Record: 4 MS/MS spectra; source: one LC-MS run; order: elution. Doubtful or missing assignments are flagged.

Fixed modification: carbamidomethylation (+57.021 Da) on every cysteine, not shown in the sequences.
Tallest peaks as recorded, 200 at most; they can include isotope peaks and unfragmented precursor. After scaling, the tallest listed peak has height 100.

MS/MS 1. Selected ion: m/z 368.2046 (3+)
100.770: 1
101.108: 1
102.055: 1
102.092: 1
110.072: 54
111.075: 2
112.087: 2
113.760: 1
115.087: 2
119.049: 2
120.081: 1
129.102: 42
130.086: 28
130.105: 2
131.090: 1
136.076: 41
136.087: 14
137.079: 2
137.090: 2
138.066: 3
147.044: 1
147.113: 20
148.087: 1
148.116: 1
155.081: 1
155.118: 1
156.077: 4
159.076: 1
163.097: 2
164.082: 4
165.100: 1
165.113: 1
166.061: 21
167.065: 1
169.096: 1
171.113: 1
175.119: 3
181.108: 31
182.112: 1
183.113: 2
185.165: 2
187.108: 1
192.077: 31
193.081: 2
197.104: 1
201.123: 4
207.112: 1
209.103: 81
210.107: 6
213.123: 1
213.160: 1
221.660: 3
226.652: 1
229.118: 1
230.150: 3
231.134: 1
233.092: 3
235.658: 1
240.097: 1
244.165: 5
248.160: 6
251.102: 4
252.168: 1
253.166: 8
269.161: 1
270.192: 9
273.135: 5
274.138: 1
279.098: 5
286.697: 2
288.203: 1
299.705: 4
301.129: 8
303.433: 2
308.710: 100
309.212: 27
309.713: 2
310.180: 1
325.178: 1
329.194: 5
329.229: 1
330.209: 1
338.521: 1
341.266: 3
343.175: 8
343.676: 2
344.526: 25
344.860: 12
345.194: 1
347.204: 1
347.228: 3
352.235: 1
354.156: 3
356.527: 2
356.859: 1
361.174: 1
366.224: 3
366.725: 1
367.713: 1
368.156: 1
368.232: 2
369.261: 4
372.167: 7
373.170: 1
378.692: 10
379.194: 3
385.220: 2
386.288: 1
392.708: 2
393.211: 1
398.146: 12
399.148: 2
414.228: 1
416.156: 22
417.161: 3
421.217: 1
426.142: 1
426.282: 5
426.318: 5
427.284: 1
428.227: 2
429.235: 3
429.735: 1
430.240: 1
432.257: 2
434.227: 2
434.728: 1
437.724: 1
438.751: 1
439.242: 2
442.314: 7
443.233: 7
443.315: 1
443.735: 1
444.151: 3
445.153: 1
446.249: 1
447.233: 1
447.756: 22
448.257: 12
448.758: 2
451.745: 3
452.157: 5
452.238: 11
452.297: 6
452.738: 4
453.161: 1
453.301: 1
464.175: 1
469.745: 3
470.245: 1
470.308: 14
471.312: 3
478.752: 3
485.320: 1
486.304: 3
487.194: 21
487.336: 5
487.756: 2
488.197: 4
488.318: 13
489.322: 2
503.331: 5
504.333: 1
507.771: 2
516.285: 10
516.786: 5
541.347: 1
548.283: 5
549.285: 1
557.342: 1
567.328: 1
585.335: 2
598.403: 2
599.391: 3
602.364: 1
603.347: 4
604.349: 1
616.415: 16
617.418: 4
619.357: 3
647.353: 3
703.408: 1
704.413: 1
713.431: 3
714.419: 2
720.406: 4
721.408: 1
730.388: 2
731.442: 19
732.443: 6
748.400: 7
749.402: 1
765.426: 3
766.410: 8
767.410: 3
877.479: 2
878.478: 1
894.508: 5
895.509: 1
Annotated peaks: 147.11: y1 +K, 347.23: y3 +LS, 503.33: y4 +R, 252.17: y4(2+), 616.42: y5 +I, 308.71: y5(2+), 731.44: y6 +D, 366.22: y6(2+), 487.19: b4, 378.69: b6(2+) +IR, 478.75: b8(2+) +LS, 129.10: y1-H2O, 130.09: y1-NH3, 165.11: y3-H2O(2+), 485.32: y4-H2O, 486.30: y4-NH3, 598.40: y5-H2O, 599.39: y5-NH3, 299.71: y5-H2O(2+), 713.43: y6-H2O, 714.42: y6-NH3, 469.75: b8-H2O(2+), 102.06: a1, 385.22: int. DIR, 470.31: int. IRLS, 101.11: immonium K, 112.09: immonium R-NH3, 130.11: y1-H2O+i, 131.09: y1-NH3+i, 148.12: y1+i, 309.21: y5(2+)+i, 309.71: y5(2+)+2i, 366.73: y6(2+)+i, 379.19: b6(2+)+i, 470.25: b8-H2O(2+)+i, 471.31: int. IRLS+i, 488.20: b4+i, 504.33: y4+i, 617.42: y5+i, 732.44: y6+i
Peptide call: EEIDIRLSK (55%)
Neutral mass: 1101.592 Da

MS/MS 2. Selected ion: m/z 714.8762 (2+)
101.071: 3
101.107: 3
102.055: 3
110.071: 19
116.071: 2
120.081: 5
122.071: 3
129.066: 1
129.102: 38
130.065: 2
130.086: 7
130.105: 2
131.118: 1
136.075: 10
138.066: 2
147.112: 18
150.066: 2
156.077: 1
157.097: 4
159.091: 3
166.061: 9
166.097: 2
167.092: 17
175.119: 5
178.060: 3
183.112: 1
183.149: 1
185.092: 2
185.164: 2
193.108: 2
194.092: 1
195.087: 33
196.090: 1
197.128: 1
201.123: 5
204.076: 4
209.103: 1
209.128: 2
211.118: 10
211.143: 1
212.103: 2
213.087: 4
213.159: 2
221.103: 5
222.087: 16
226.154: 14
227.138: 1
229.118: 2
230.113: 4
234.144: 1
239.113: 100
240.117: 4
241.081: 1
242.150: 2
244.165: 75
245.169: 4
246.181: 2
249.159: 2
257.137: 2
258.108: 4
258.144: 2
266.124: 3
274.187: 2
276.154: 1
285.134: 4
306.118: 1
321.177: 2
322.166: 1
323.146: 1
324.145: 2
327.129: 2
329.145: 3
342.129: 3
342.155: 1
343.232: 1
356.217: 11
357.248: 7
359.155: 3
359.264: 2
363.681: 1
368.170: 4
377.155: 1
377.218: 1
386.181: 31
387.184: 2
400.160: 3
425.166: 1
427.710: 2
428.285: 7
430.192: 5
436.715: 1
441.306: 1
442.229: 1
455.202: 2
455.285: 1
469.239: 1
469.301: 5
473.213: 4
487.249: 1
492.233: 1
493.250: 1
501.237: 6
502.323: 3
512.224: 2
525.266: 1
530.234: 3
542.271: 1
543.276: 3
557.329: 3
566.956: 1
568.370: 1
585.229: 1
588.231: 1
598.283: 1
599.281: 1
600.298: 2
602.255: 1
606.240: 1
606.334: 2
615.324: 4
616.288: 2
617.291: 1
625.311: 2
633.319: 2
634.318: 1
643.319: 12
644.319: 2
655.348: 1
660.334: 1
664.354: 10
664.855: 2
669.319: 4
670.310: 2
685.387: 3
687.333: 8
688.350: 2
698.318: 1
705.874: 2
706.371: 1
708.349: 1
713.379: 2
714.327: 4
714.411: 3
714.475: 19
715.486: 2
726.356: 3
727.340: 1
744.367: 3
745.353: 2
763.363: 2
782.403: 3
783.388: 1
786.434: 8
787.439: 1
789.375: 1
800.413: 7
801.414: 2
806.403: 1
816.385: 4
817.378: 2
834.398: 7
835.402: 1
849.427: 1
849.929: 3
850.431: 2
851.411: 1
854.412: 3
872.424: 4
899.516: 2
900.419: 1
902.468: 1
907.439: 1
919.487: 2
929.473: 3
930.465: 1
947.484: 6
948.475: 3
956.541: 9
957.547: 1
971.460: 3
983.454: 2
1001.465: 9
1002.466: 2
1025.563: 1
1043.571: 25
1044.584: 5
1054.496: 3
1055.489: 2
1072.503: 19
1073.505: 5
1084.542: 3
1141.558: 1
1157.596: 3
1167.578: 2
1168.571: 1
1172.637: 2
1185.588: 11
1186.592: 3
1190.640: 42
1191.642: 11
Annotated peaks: 147.11: y1 +K, 244.17: y2 +P, 357.25: y3 +L, 428.29: y4 +A, 557.33: y5 +E, 685.39: y6 +Q, 786.43: y7 +T, 899.52: y8 +I, 956.54: y9 +G, 1043.57: y10 +S, 1190.64: y11 +F, 664.35: y12(2+) +H, 239.11: b2 +TH, 386.18: b3 +F, 473.21: b4 +S, 530.23: b5 +G, 643.32: b6 +I, 322.17: b6(2+), 744.37: b7 +T, 872.42: b8 +Q, 436.72: b8(2+), 1001.47: b9 +E, 501.24: b9(2+), 1072.50: b10 +A, 1185.59: b11 +L, 129.10: y1-H2O, 130.09: y1-NH3, 226.15: y2-H2O, 227.14: y2-NH3, 1025.56: y10-H2O, 1172.64: y11-H2O, 655.35: y12-H2O(2+), 221.10: b2-H2O, 368.17: b3-H2O, 455.20: b4-H2O, 512.22: b5-H2O, 625.31: b6-H2O, 726.36: b7-H2O, 363.68: b7-H2O(2+), 854.41: b8-H2O, 427.71: b8-H2O(2+), 983.45: b9-H2O, 492.23: b9-H2O(2+), 1054.50: b10-H2O, 1167.58: b11-H2O, 211.12: a2, 615.32: a6, 1157.60: a11, 705.87: p-H2O(2+), 183.15: int. LP-CO, 211.14: int. LP, 212.10: int. TQ-H2O, 230.11: int. TQ, 257.14: int. HF-CO, 258.11: int. QE, 258.14: int. SGI, 285.13: int. HF, 329.15: int. QEA, 359.16: int. TQE, 430.19: int. TQEA, 442.23: int. QEAL, 101.07: immonium Q, 101.11: immonium K, 102.06: immonium E, 110.07: immonium H, 120.08: immonium F, 130.11: y1-H2O+i, 240.12: b2+i, 245.17: y2+i, 387.18: b3+i, 644.32: b6+i, 664.86: y12(2+)+i, 706.37: p-H2O(2+)+i, 787.44: y7+i, 957.55: y9+i, 1002.47: b9+i, 1073.51: b10+i, 1168.57: b11-H2O+i, 1186.59: b11+i, 1191.64: y11+i
Peptide call: THFSGITQEALPK (99%)
Neutral mass: 1427.738 Da

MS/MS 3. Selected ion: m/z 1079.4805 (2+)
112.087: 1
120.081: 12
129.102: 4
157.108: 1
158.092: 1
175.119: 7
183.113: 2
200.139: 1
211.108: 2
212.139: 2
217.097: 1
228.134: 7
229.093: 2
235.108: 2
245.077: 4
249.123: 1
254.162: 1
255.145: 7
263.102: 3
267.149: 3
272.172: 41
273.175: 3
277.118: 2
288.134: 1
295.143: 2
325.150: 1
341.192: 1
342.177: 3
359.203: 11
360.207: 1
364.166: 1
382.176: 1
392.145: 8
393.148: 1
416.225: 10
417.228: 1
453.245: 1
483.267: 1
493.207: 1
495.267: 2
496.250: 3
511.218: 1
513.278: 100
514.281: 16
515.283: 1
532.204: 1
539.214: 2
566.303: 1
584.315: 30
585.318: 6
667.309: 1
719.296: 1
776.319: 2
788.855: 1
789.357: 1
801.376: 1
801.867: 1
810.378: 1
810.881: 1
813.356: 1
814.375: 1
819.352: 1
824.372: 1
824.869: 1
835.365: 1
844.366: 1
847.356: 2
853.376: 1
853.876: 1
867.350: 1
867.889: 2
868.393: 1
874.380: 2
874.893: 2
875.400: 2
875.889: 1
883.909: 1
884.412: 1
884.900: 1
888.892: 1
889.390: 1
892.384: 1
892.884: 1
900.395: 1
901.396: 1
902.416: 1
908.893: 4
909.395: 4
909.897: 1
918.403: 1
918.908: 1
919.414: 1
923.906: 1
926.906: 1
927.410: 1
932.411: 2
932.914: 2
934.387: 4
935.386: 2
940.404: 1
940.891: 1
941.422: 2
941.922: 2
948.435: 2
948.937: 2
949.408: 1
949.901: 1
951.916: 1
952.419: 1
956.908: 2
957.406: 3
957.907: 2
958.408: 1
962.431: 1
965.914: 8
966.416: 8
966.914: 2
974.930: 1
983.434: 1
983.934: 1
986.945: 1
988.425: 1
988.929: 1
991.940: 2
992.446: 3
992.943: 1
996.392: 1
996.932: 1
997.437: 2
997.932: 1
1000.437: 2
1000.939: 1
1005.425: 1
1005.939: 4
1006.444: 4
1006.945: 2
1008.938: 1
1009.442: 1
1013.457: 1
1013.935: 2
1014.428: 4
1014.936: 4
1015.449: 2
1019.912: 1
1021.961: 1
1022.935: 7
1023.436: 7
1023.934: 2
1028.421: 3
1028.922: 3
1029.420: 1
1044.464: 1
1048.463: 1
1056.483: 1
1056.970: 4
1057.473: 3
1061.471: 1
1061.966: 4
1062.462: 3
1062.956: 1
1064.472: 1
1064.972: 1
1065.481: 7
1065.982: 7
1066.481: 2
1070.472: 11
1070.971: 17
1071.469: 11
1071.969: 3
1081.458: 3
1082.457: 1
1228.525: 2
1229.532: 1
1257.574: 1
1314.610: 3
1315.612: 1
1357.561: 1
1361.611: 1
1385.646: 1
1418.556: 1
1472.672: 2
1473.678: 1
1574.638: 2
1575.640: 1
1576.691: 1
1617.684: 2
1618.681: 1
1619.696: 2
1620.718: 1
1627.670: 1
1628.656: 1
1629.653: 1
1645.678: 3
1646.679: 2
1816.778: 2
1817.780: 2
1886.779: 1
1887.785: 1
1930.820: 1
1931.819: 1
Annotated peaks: 175.12: y1 +R, 272.17: y2 +P, 359.20: y3 +S, 416.23: y4 +G, 513.28: y5 +P, 1645.68: b17, 1886.78: b20 +PGS, 157.11: y1-H2O, 158.09: y1-NH3, 254.16: y2-H2O, 255.15: y2-NH3, 341.19: y3-H2O, 342.18: y3-NH3, 495.27: y5-H2O, 496.25: y5-NH3, 325.15: b4-H2O, 1627.67: b17-H2O, 1628.66: b17-NH3, 1617.68: a17, 1070.47: p-H2O(2+), 1070.97: p-NH3(2+), 112.09: immonium R-NH3, 273.18: y2+i, 360.21: y3+i, 417.23: y4+i, 514.28: y5+i, 515.28: y5+2i, 1071.47: p-NH3(2+)+i, 1071.97: p-NH3(2+)+2i, 1618.68: a17+i, 1619.70: a17+2i, 1629.65: b17-NH3+i, 1646.68: b17+i, 1887.79: b20+i
Peptide call: TPSGSEASSNPSEPTDTPGSPR (65%)
Neutral mass: 2156.946 Da

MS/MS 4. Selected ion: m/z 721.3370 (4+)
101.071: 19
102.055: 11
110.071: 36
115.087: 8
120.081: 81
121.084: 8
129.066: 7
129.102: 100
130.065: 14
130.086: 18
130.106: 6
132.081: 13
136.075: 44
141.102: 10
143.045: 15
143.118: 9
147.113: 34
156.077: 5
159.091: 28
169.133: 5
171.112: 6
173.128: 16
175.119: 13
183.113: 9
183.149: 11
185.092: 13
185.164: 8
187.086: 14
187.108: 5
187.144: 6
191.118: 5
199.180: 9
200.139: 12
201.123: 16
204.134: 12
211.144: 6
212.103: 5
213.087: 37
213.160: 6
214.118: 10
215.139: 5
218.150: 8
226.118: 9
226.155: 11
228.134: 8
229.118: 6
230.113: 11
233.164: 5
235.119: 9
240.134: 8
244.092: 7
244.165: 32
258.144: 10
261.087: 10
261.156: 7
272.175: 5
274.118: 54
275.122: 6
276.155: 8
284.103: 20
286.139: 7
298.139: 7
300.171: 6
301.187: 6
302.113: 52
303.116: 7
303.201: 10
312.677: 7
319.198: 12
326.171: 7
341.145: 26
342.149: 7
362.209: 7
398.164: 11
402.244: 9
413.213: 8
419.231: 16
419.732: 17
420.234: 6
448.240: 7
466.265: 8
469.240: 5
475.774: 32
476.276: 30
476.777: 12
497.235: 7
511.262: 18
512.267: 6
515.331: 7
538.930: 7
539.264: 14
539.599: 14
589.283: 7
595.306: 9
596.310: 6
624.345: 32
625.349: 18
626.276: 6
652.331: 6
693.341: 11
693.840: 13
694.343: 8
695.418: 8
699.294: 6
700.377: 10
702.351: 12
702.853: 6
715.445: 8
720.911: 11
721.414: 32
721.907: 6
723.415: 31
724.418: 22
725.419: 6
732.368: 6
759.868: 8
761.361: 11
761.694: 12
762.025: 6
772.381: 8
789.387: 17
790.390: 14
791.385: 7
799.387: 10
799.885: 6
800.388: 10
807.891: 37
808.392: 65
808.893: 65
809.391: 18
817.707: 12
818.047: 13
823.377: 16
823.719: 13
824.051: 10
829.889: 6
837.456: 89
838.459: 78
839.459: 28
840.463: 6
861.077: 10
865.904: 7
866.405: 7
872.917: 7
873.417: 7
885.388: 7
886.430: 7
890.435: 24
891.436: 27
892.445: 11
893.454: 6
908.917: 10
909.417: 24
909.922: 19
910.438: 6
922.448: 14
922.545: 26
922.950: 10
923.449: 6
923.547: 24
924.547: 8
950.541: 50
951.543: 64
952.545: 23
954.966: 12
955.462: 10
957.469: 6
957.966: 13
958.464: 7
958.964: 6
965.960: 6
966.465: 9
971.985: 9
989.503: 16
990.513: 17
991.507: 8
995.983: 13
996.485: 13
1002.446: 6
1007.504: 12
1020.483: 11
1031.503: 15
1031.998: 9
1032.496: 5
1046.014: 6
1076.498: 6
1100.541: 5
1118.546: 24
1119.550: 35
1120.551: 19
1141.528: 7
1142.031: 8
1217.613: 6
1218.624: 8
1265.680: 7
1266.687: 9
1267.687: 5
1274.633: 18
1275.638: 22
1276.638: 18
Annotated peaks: 147.11: y1 +K, 204.13: y2 +G, 303.20: y3 +V, 466.27: y4 +Y, 700.38: y6 +PH, 772.38: y13(2+), 829.89: y14(2+) +D, 886.43: y15(2+) +I, 954.97: y16(2+) +H, 1020.48: y17(2+) +M, 1141.53: y19(2+) +NQ, 761.36: y19(3+), 823.38: y20(3+) +W, 861.08: y21(3+) +I, 302.11: b2 +DW, 129.10: y1-H2O, 130.09: y1-NH3, 187.11: y2-NH3, 284.10: b2-H2O, 274.12: a2, 101.07: immonium Q, 102.06: immonium E, 110.07: immonium H, 136.08: immonium Y, 159.09: immonium W, 130.11: y1-H2O+i, 275.12: a2+i, 303.12: b2+i, 761.69: y19(3+)+i, 762.03: y19(3+)+2i, 823.72: y20(3+)+i, 824.05: y20(3+)+2i, 955.46: y16(2+)+i, 1142.03: y19(2+)+i
Peptide call: DWIWNQMHIDEERNDSLPHYVGK (99%)
Neutral mass: 2881.319 Da
Probable second peptide in the scan: RPQELVNLLSDPDQGVEVTGHFETAK (4+, m/z 720.62): 218.15: y2, 319.20: y3, 448.24: y4, 511.26: b4, 595.31: y5, 624.35: b5, 723.42: b6, 732.37: y6, 789.39: y7, 837.46: b7, 890.44: y8, 950.54: b8, 989.50: y9, 1118.55: y10, 1217.61: y11, 1265.68: b11, 1274.63: y12

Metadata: The sample was digested using trypsin. Tandem mass spectra were obtained on Q Exactive HF-X.